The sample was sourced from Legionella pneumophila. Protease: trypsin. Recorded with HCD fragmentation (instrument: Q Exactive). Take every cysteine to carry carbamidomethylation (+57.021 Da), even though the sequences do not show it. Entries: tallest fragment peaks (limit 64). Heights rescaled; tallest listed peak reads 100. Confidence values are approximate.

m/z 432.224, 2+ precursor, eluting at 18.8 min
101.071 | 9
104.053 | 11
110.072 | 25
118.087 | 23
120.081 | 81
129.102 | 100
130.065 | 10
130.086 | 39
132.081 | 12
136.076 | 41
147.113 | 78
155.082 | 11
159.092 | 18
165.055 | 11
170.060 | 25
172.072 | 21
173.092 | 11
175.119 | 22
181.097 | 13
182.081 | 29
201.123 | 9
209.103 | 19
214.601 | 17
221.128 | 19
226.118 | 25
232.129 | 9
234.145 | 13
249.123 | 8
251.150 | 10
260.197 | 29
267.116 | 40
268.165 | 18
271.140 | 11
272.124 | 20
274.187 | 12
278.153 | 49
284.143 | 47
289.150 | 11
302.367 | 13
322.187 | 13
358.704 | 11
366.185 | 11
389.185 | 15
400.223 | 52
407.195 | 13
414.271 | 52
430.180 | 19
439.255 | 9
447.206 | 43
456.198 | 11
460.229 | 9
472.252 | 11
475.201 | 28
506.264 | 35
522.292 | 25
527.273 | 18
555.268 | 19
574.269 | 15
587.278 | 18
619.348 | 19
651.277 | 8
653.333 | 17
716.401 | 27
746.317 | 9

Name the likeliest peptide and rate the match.
M[+15.9949]PLVEMK (0.99)

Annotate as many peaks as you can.
y1-H2O: 129.102
y1: 147.113
precursor-CH4SO^2: 400.223
y2: 278.153
y1-NH3: 130.086
y4: 506.264
y6: 716.401
b5-CH4SO: 522.292
y5: 619.348
b6-CH4SO: 653.333
y3-H2O: 389.185
b2-CH4SO: 181.097
y3: 407.195
M immonium: 104.053
y6^2: 358.704
int(PLVE): 439.255